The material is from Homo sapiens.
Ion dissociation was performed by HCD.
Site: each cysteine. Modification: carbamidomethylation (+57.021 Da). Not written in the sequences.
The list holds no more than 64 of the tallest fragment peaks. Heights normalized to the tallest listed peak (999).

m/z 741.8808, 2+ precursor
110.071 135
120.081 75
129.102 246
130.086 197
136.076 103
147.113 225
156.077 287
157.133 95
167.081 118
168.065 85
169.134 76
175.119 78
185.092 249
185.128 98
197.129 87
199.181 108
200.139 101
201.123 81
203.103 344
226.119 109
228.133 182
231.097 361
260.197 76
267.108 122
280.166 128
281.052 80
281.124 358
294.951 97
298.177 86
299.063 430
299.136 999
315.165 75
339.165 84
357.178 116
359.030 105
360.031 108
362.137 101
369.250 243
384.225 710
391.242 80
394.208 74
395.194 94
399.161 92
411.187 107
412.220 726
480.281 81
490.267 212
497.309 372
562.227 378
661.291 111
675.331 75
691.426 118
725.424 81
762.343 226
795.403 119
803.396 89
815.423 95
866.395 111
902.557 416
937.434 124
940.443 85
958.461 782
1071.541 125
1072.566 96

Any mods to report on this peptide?
No, none to report.

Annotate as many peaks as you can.
y1 = 156.077 | y3 = 399.161 | y4 = 562.227 | y5 = 661.291 | y6 = 762.343 | y8 = 958.461 | y9 = 1071.541 | b2 = 185.092 | b3 = 299.136 | b4 = 412.220 | y2-NH3 = 267.108 | y8-H2O = 940.443 | b2-H2O = 167.081 | b3-H2O = 281.124 | b4-H2O = 394.208 | b4-NH3 = 395.194 | a4 = 384.225 | PV-CO internal = 169.134 | PV internal = 197.129 | NI-CO internal = 200.139 | VT internal = 201.123 | NI internal = 228.133 | PVT-H2O internal = 280.166 | PVT internal = 298.177 | SNI internal = 315.165 | PVTVYD internal = 675.331 | H immonium = 110.071 | Y immonium = 136.076

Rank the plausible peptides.
PSNILPVTVYDQH (prob. 99%)

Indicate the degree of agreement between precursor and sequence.
The m/z should be 741.8830 in theory, so the error is -3.0 ppm.

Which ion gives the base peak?
The ion observed at m/z 299.136 is b3. It represents the first 3 residues (PSN), charge 1+.

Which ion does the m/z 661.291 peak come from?
The signal at m/z 661.291 is annotated y5: the last 5 residues (VYDQH), charge 1+.